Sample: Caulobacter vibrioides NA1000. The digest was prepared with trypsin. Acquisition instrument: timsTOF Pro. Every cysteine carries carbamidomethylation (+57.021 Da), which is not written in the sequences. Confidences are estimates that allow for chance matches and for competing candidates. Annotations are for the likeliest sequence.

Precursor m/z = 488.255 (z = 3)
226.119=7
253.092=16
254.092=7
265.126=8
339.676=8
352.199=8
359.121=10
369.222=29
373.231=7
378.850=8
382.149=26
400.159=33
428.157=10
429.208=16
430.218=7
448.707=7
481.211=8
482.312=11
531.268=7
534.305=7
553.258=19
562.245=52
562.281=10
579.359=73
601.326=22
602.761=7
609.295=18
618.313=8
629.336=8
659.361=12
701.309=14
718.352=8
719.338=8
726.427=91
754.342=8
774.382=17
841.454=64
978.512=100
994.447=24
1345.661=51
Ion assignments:
  562.245 y5
  994.447 y9
  618.313 y11^2 +LK
  429.208 y4-H2O
  701.309 y7-NH3
  553.258 y10-NH3^2
  1345.661 y12-H2O
  359.121 internal-DEN
Suggested sequence: VQLKEFGVDENGK, probability 90%
Modifications: none; Calculated monoisotopic mass: 1461.7464 Da